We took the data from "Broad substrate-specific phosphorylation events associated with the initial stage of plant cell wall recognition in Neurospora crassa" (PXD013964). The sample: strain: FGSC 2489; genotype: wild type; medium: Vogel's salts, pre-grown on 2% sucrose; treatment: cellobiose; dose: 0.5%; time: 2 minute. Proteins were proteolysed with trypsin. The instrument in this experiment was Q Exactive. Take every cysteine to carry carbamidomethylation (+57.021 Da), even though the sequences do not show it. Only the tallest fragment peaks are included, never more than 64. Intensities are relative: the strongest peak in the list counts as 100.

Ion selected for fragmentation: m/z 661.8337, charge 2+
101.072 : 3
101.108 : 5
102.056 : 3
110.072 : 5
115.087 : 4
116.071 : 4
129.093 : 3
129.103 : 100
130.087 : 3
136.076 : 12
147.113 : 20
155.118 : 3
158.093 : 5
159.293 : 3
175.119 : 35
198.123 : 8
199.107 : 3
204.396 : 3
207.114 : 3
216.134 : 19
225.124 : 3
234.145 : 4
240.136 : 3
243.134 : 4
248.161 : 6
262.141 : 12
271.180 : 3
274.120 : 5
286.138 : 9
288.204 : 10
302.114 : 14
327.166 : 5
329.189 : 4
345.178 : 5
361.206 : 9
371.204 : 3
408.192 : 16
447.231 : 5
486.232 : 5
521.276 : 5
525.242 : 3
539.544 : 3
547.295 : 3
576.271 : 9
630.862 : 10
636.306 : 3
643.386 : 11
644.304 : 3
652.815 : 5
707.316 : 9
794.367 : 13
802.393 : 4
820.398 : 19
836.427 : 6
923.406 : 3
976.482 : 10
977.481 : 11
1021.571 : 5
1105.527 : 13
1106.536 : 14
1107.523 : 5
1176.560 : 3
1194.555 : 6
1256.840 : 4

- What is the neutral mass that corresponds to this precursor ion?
  First m/z − 1.00728, then × 2: 1321.653 Da.

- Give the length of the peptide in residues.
  Residue count: 12.

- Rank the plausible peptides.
  KSALEGTDICTK
Posterior probability: 99%

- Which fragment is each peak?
  101.108 a1
102.056 imm E
129.103 y1-H2O
130.087 y1-NH3
147.113 y1
198.123 b2-H2O
199.107 b2-NH3
216.134 b2
248.161 y2
408.192 y3
521.276 y4
636.306 y5
794.367 y7
802.393 b8
923.406 y8
1107.523 y10
1176.560 b11
1194.555 y11

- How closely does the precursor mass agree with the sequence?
  The expected m/z is 661.8347, making the error -1.5 ppm.

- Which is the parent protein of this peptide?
  alpha-amylase (gh13-1, Q7S4K0), residues 488 to 499.